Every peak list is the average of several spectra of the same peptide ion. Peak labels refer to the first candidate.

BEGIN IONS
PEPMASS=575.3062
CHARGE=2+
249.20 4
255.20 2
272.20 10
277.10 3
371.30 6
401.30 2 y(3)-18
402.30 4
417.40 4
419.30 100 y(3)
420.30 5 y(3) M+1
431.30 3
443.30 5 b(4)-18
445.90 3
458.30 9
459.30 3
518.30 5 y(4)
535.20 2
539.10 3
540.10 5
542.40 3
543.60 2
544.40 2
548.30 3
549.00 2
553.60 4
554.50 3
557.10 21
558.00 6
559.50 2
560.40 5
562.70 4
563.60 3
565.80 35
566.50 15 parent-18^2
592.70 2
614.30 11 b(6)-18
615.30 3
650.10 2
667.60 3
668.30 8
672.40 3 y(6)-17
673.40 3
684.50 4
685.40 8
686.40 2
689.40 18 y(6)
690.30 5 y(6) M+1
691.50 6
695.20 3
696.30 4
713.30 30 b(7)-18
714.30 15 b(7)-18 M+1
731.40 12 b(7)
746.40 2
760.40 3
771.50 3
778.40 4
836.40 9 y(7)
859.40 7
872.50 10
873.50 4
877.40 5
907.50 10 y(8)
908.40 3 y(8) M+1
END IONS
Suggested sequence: ELAFNGVPFR
ID confidence: very high, 99%
Mods: none | Molecular formula: C54H80N14O14 | Calculated monoisotopic mass: 1148.5978 Da | Bonds covered: 5 of 9 | Protein: FACT complex subunit spt16 (spt16, O94267) | Species: Schizosaccharomyces pombe

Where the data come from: The sample was sourced from Schizosaccharomyces pombe. Fragmentation type: CID. Fragment m/z values are accurate only to about 0.5.